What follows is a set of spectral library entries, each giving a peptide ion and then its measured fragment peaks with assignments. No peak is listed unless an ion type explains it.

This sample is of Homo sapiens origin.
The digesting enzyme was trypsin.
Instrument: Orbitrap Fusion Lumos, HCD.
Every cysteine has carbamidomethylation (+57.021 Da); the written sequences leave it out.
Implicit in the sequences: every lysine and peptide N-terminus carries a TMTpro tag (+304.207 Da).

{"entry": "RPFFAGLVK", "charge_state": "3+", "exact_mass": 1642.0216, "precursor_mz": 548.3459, "peaks": [[120.081, 19, "immonium F"], [305.214, 25, "intact tag"], [451.320, 100, "y1"], [461.314, 13, "b1"], [490.785, 19, "b6++"], [550.388, 46, "y2"], [596.862, 30, "b8++"], [688.410, 27, "b3-NH3"], [720.494, 28, "y4"], [791.531, 17, "y5"], [963.537, 25, "b6-NH3"], [980.564, 18, "b6"], [1065.652, 36, "a7"], [1093.647, 32, "b7"], [1164.720, 58, "a8"], [1182.717, 19, "y8"], [1192.715, 39, "b8"]]}
Confidence in the match: secure, 99%

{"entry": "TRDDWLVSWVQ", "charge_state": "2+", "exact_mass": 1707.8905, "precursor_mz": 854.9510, "peaks": [[147.076, 52, "y1"], [159.091, 100, "immonium W"], [246.123, 13, "int. SW-CO"], [246.144, 33, "y2"], [274.118, 29, "int. SW"], [489.752, 27, "b5++"], [546.293, 54, "b6++"], [595.827, 53, "b7++"], [630.338, 69, "b8-H2O++"], [639.343, 85, "b8++"], [723.378, 14, "b9-H2O++"], [732.383, 19, "b9++"], [775.389, 19, "b4-NH3"], [792.416, 64, "b4"], [961.468, 21, "b5-NH3"], [978.495, 17, "b5"], [1063.583, 31, "a6"], [1074.551, 16, "b6-NH3"], [1091.578, 36, "b6"], [1162.651, 43, "a7"], [1190.646, 27, "b7"], [1249.684, 41, "a8"], [1259.668, 43, "b8-H2O"], [1277.677, 54, "b8"], [1435.762, 60, "a9"], [1463.757, 15, "b9"]]}
Confidence in the match: secure, 99%